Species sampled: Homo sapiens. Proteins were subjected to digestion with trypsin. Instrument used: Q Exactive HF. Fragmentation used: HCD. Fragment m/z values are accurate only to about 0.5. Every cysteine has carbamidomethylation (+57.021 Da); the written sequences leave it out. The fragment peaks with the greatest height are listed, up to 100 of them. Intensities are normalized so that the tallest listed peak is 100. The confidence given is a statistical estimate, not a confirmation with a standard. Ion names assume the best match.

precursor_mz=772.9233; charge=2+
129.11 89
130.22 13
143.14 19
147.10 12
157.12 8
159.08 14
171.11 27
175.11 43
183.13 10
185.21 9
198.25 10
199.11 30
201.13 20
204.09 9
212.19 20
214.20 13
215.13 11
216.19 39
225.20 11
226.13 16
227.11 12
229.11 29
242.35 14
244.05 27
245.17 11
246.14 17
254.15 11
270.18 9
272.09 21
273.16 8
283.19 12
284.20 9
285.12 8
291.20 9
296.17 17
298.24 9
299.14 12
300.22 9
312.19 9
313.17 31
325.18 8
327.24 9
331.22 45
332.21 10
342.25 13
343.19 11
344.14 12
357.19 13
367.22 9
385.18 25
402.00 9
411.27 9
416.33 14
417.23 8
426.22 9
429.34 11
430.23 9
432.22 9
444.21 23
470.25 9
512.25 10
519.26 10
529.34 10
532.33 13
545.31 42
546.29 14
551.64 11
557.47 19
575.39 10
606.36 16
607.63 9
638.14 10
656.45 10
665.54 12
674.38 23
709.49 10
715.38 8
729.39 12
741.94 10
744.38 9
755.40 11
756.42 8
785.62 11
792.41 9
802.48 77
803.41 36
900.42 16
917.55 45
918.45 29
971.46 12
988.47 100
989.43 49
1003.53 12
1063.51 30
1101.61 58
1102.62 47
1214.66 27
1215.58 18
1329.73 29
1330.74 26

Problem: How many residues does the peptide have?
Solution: 13 residues in total.

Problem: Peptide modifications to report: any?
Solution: No, nothing to report.

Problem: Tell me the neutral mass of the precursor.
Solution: The m/z less the proton mass (1.00728), all multiplied by 2, is 1543.832 Da.

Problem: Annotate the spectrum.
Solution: 157.12 = y1-H2O; 159.08 = Imm-W; 175.11 = y1; 199.11 = b2-NH3; 216.19 = b2; 229.11 = y2-NH3; 246.14 = y2; 313.17 = b3-H2O; 331.22 = b3; 416.33 = a4; 426.22 = b4-H2O; 432.22 = y3; 444.21 = b4; 529.34 = a5; 545.31 = y4; 546.29 = y4 13C; 557.47 = b5 or b10²⁺; 665.54 = y11²⁺; 674.38 = y5; 729.39 = y12²⁺; 802.48 = y6; 803.41 = y6 13C; 900.42 = y7-NH3; 917.55 = y7; 918.45 = y7 13C; 971.46 = y8-NH3; 988.47 = y8; 989.43 = y8 13C; 1101.61 = y9; 1102.62 = y9 13C; 1214.66 = y10; 1215.58 = y10 13C; 1329.73 = y11; 1330.74 = y11 13C

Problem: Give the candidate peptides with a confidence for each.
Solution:
1) SKDLLADKELWAR | very high

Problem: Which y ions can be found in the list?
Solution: y1, y2, y3, y4, y5, y6, y7, y8, y9, y10, y11 and y12.